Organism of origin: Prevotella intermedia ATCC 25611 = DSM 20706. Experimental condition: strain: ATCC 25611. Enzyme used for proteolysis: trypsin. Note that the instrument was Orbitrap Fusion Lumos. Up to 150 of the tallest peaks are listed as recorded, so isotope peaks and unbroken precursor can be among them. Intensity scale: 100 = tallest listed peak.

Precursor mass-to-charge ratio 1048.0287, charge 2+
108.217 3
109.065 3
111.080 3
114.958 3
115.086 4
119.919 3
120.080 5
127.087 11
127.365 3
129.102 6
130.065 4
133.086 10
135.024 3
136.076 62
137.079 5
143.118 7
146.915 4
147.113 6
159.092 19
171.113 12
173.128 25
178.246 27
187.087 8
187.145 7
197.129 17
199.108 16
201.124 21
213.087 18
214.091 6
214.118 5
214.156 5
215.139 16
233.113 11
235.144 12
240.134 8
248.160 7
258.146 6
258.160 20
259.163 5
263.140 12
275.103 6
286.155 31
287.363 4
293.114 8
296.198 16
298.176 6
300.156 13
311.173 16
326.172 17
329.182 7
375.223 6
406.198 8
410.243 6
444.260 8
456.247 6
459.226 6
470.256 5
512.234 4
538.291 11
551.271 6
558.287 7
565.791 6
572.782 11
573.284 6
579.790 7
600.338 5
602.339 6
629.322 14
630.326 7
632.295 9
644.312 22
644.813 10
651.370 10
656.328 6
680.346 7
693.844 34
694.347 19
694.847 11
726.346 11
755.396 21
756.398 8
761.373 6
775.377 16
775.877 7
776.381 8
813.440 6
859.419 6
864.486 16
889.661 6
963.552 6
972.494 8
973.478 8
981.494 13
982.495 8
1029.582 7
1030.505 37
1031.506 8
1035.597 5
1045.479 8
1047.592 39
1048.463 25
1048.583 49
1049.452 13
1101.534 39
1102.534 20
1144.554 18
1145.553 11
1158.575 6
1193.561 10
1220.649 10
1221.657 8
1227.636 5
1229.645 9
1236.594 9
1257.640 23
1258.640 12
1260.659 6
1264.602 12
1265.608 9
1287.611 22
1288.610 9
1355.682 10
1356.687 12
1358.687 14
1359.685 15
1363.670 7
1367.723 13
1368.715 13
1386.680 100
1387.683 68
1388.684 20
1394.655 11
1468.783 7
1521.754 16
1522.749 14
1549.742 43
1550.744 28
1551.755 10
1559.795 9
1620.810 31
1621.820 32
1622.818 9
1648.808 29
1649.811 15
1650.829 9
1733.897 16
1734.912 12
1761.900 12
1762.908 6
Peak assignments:
| m/z | ion |
|---|---|
| 233.113 | y2 |
| 286.155 | b2 |
| 755.396 | b7 |
| 981.494 | b9 |
| 1144.554 | b10 |
| 572.782 | b10^2+ |
| 1257.640 | b11 |
| 629.322 | b11^2+ |
| 1386.680 | b12 |
| 693.844 | b12^2+ |
| 1549.742 | b13 |
| 775.377 | b13^2+ |
| 1648.808 | b14 |
| 1761.900 | b15 |
| 258.160 | a2 |
| 1229.645 | a11 |
| 1358.687 | a12 |
| 1521.754 | a13 |
| 1620.810 | a14 |
| 1733.897 | a15 |
| 406.198 | internal-EYL |
| 632.295 | internal-PEYLE |
| 136.076 | imm Y |
| 159.092 | imm W |
| 137.079 | imm Y isotope |
| 259.163 | a2 isotope |
| 573.284 | b10^2+ isotope |
| 694.347 | b12^2+ isotope |
| 694.847 | b12^2+ 2nd isotope |
| 756.398 | b7 isotope |
| 775.877 | b13^2+ isotope |
| 776.381 | b13^2+ 2nd isotope |
| 982.495 | b9 isotope |
| 1145.553 | b10 isotope |
| 1258.640 | b11 isotope |
| 1359.685 | a12 isotope |
| 1387.683 | b12 isotope |
| 1388.684 | b12 2nd isotope |
| 1522.749 | a13 isotope |
| 1550.744 | b13 isotope |
| 1551.755 | b13 2nd isotope |
| 1621.820 | a14 isotope |
| 1622.818 | a14 2nd isotope |
| 1649.811 | b14 isotope |
| 1734.912 | a15 isotope |
| 1762.908 | b15 isotope |
Top hit: VWAGNARPEYLEYVITVD, probability 0.99
Molecular formula: C97H143N23O29
Precursor mass error: +0.3 ppm
Share of listed intensity explained: 46%
Bonds covered: 10 of 17
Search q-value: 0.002
Peptide ends: one end was not made by the enzyme
Order not fixed by the main ion series: V1-W2, A3-R7, P8-E9, V17-D18